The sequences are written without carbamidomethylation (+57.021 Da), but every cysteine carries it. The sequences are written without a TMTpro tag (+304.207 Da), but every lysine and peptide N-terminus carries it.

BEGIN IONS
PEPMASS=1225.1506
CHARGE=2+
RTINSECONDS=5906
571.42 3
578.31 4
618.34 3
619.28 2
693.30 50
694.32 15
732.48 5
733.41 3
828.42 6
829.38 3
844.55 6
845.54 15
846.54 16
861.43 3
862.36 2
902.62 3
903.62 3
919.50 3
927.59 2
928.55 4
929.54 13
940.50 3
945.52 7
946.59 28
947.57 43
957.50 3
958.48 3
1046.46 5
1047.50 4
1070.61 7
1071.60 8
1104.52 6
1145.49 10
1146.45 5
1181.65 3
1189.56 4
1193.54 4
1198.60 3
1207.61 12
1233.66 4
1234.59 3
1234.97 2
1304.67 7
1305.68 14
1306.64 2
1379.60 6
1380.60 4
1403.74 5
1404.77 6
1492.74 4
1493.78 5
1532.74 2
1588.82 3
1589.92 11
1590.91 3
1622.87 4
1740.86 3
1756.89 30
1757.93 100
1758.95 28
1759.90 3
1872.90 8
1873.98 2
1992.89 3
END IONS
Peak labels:
| m/z | ion |
|---|---|
| 571.42 | y5 |
| 578.31 | b3 |
| 693.30 | b4 |
| 694.32 | b4 iso1 |
| 828.42 | y7 |
| 829.38 | y7 iso1 |
| 861.43 | b6 |
| 940.50 | y8-NH3 |
| 957.50 | y8 |
| 958.48 | y8 iso1 |
| 1046.46 | b8 |
| 1047.50 | b8 iso1 |
| 1070.61 | y9 |
| 1145.49 | b9 |
| 1146.45 | b9 iso1 |
| 1198.60 | b10-H2O |
| 1233.66 | y10 |
| 1234.59 | y10 iso1 |
| 1304.67 | y11 |
| 1379.60 | b11 |
| 1380.60 | b11 iso1 |
| 1403.74 | y12 |
| 1492.74 | b12 |
| 1588.82 | y14 |
| 1756.89 | y16 |
Proposed sequence: GSEDPAGQVAYLEQEIAVLR (99%)
Precursor error: +1.9 ppm
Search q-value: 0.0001
From protein: AAA ATPase forming ring-shaped complexes (arc, A0A291Q4L0)
Position in protein: 17-36
Taxon: Streptomyces formicae
Precursor neutral mass: 2448.287 Da
Order not fixed by the main ion series: G1-E3, P5-A6, G7-Q8, Q14-E15, I16-R20

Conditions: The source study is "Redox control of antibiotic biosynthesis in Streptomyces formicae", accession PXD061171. Sample: Streptomyces formicae. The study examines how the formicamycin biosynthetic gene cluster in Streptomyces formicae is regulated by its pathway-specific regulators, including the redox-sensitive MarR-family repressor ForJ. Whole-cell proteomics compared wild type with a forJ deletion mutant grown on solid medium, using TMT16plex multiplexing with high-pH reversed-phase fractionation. Proteolysis: trypsin. The spectra come from Orbitrap Eclipse, and fragmentation was by CID. Low-resolution MS/MS; allow 0.5 m/z on fragment masses.